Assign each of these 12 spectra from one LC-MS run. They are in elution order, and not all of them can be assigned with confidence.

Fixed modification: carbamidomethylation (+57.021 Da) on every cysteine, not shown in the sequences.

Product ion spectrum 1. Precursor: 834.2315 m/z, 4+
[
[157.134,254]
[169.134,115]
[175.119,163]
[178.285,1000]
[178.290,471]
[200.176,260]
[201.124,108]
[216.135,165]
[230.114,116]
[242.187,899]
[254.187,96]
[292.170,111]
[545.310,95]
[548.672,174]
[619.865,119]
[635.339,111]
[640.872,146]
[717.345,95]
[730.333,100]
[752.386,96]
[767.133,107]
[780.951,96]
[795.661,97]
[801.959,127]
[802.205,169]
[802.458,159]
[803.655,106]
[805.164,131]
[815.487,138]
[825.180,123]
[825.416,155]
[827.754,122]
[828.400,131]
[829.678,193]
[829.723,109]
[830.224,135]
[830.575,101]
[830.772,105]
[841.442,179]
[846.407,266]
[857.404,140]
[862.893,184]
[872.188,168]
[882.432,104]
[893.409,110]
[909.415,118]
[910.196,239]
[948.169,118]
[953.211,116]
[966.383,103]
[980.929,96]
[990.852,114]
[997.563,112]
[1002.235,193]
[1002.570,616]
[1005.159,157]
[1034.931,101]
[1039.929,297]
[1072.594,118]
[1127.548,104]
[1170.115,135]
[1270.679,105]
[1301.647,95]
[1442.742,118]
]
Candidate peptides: no peptide assigned
Neutral mass: 3332.897 Da

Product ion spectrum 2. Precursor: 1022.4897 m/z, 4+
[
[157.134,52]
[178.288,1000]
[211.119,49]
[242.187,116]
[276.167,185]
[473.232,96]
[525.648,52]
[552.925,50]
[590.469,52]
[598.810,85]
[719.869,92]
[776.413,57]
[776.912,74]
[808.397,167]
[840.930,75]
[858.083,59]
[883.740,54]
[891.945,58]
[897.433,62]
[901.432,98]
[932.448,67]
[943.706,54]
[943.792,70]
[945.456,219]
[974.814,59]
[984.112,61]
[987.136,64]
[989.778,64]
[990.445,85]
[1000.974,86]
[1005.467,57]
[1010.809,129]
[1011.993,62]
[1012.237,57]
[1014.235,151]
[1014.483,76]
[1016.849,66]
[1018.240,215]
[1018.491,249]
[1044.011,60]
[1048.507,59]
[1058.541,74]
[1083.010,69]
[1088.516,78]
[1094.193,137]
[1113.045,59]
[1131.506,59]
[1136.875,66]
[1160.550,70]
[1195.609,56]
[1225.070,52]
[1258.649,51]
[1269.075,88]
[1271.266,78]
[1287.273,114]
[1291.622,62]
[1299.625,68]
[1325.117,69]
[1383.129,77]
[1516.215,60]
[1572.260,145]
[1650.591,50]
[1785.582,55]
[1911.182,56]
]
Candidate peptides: {"ARPFVHIMQDKDIEENYHAQFMEQALHQAGFETR": "90%"}
Calculated monoisotopic mass: 4085.9265 Da | Cleavages seen: 11 of 33 | Protein: Bifunctional glutathionylspermidine synthetase/amidase (gss, P0AES0) | Neutral mass: 4085.930 Da | Order not shown by the fragments: A1-R2, P3-D10, K11-D12, E15-Y17, A19-A25, Q28-E32, T33-R34
Explained peaks: 211.119 is b2-NH3, 276.167 is y2, 473.232 is y8++, 719.869 is b12++, 776.413 is b13++, 776.912 is b13++ 13C, 808.397 is y7, 840.930 is b14++, 883.740 is y22+++, 932.448 is y16++, 945.456 is y8, 1000.974 is y17++, 1018.240 is precursor-NH3++++, 1018.491 is precursor-NH3++++ 13C, 1044.011 is b17++, 1058.541 is y9, 1195.609 is b10, 1271.266 is b32+++, 1287.273 is y32+++, 1325.117 is y22++

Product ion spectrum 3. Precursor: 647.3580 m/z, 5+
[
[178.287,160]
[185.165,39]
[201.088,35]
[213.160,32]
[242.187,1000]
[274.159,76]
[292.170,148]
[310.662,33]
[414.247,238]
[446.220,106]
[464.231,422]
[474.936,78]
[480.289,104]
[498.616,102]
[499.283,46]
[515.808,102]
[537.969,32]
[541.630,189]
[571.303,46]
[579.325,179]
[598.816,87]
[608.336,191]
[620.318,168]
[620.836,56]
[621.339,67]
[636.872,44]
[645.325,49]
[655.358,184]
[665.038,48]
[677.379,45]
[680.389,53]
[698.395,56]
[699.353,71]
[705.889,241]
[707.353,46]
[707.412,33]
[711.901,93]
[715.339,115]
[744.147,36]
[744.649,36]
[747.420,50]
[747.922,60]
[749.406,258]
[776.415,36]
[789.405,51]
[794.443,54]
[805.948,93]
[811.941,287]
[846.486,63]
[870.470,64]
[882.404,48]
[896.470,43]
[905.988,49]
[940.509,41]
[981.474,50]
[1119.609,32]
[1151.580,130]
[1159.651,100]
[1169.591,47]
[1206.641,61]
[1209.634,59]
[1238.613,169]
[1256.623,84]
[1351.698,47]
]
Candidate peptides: unknown
Neutral mass: 3231.754 Da

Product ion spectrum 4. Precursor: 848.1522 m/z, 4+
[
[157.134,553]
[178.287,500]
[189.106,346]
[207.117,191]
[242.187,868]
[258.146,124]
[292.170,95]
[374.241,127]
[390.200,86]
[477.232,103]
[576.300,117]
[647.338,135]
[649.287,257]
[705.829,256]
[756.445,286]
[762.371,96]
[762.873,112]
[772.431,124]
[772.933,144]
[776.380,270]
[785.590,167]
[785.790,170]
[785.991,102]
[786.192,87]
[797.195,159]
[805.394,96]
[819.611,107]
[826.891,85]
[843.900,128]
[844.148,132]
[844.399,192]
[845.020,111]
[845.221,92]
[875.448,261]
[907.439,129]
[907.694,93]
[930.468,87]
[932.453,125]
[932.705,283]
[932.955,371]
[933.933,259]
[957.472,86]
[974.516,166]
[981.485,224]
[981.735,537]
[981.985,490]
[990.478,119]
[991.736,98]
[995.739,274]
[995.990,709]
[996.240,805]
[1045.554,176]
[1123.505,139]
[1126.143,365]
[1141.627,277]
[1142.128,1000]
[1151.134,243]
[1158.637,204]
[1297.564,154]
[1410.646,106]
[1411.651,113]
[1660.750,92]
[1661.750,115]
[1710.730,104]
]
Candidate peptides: no peptide assigned
Neutral mass: 3388.580 Da

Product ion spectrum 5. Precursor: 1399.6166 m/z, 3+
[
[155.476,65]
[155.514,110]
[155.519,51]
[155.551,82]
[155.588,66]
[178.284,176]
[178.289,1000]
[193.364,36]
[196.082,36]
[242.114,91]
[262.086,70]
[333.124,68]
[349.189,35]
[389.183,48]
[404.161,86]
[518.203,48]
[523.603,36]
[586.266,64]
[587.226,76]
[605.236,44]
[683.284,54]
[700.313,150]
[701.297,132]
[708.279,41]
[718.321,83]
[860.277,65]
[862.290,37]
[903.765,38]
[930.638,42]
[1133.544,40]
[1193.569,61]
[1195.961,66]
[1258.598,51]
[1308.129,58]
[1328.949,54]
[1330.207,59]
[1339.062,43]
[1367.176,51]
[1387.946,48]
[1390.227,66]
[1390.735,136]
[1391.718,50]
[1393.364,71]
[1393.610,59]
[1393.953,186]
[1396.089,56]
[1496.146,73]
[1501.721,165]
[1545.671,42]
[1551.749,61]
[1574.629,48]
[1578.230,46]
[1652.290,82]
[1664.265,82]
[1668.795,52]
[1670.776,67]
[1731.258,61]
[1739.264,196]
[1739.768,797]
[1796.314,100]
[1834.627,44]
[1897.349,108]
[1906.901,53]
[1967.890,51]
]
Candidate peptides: unassigned
Neutral mass: 4195.828 Da

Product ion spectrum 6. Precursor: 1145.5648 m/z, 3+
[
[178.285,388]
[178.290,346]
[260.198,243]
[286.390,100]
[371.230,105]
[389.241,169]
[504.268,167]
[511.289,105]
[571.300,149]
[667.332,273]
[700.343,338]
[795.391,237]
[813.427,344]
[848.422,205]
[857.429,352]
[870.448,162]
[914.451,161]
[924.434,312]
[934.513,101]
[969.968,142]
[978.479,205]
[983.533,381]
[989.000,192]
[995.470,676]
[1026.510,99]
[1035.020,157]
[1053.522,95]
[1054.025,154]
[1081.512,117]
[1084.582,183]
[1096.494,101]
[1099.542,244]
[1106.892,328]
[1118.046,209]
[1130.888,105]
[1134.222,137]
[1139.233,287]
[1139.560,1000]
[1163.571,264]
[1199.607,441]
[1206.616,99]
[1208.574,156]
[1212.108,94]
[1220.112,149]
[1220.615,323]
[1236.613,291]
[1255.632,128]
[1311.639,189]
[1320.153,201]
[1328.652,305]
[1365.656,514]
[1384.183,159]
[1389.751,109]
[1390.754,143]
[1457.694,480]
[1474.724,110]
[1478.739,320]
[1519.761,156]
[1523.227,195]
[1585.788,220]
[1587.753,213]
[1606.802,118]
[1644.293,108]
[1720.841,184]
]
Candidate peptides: unknown
Neutral mass: 3433.673 Da

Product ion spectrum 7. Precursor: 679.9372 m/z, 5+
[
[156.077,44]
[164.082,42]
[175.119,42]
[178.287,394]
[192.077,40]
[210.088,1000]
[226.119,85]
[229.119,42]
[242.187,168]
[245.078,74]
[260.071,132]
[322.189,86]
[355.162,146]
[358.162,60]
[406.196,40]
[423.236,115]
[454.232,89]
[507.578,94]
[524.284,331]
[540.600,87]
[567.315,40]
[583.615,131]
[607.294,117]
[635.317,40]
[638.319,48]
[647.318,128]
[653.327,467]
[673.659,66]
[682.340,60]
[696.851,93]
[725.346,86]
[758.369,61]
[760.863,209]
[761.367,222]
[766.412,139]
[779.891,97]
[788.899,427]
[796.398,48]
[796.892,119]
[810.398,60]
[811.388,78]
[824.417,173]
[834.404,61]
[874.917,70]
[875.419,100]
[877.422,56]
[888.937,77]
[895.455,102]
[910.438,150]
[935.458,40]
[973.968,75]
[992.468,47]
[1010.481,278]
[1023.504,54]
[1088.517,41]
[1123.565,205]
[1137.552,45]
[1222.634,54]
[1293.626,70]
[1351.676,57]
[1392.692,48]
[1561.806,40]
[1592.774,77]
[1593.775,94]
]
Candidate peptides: not identified
Neutral mass: 3394.650 Da

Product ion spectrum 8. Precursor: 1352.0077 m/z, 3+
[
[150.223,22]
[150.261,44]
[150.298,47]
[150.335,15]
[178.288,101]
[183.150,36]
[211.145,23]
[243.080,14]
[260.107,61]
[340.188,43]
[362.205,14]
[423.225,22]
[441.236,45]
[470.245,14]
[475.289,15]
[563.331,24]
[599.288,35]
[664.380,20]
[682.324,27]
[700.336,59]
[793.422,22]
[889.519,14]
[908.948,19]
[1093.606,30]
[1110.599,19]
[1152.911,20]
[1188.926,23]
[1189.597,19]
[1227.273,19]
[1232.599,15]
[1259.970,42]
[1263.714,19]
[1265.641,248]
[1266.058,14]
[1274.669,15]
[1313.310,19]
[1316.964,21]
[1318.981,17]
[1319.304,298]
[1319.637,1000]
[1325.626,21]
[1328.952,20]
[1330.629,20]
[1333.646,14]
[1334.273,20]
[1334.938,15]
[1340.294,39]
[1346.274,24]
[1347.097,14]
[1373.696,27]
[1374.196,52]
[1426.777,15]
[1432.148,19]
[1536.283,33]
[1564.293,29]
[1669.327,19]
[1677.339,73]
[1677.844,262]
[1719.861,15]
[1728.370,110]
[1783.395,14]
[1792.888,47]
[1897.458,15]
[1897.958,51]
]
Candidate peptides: none found
Neutral mass: 4053.001 Da

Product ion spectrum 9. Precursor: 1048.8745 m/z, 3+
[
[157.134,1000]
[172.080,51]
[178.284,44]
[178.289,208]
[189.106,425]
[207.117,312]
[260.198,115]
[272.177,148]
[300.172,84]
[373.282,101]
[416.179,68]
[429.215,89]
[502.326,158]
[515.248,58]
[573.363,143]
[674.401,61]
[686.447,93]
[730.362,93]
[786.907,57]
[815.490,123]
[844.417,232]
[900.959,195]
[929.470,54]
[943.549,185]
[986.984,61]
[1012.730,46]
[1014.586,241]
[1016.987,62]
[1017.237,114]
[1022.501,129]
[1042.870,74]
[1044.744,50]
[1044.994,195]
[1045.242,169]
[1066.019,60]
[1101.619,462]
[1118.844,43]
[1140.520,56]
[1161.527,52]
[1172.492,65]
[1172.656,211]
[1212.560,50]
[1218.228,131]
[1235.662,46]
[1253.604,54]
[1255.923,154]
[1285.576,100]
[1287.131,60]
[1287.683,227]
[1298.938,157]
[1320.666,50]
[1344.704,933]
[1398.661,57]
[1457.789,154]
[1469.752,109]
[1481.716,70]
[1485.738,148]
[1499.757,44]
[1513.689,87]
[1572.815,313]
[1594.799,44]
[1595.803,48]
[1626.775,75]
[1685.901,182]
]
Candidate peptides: unassigned
Neutral mass: 3143.602 Da

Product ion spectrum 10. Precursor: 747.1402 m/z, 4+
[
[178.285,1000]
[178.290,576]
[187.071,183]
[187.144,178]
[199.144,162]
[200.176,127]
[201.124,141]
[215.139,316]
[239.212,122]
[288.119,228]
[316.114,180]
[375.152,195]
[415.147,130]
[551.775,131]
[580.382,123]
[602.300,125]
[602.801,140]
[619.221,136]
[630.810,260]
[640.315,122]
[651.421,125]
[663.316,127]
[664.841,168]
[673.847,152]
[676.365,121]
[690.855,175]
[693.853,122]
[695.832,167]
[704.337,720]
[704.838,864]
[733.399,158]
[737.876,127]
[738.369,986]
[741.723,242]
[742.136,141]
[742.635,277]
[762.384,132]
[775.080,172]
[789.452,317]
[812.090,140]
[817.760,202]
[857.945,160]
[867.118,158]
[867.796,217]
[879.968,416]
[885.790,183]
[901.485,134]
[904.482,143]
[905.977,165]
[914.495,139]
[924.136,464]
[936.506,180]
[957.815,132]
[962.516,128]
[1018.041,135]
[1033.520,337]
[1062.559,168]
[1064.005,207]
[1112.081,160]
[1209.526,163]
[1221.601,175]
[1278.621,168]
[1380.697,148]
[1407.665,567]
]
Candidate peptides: no reliable match
Neutral mass: 2984.532 Da

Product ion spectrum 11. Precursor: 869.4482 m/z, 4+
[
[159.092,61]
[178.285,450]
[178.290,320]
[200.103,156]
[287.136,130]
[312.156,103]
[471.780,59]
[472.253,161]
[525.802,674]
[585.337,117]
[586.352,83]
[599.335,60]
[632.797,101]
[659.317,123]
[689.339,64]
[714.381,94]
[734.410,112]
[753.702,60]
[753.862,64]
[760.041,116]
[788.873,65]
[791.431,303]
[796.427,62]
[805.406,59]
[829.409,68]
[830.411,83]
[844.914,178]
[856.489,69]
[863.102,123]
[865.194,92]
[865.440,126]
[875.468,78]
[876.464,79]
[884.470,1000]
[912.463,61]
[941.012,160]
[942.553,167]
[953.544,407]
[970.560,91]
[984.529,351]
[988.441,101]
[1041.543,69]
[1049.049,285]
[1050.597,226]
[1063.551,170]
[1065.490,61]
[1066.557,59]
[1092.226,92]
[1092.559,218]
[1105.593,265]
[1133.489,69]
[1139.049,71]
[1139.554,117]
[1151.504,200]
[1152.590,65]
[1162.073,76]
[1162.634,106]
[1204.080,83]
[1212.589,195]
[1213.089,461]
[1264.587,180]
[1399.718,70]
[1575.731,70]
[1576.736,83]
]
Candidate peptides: no reliable match
Neutral mass: 3473.764 Da

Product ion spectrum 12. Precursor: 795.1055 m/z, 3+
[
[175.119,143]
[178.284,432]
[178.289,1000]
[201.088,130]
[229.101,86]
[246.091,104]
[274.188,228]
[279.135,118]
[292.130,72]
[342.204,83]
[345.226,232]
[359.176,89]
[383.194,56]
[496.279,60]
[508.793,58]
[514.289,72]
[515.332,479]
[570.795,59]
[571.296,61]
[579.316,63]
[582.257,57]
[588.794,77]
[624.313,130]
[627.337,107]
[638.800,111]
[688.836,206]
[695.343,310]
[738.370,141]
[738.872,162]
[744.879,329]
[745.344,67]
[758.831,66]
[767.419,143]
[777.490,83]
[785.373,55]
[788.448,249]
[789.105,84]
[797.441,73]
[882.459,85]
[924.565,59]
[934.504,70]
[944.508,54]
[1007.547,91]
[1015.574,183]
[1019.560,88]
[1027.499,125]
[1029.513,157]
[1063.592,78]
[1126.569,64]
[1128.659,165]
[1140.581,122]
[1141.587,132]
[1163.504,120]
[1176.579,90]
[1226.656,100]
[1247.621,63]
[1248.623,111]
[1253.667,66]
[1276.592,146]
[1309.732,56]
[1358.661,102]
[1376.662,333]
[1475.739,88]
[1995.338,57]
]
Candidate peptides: no reliable match
Neutral mass: 2382.295 Da

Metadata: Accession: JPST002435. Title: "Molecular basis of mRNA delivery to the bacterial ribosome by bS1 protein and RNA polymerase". Species sampled: Escherichia coli. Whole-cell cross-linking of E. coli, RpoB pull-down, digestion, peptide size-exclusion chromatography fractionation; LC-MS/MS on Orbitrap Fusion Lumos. Conditions of this sample: fraction: peptide SEC fraction 6. Protease for the digest: trypsin. Instrument: Orbitrap Fusion Lumos, HCD.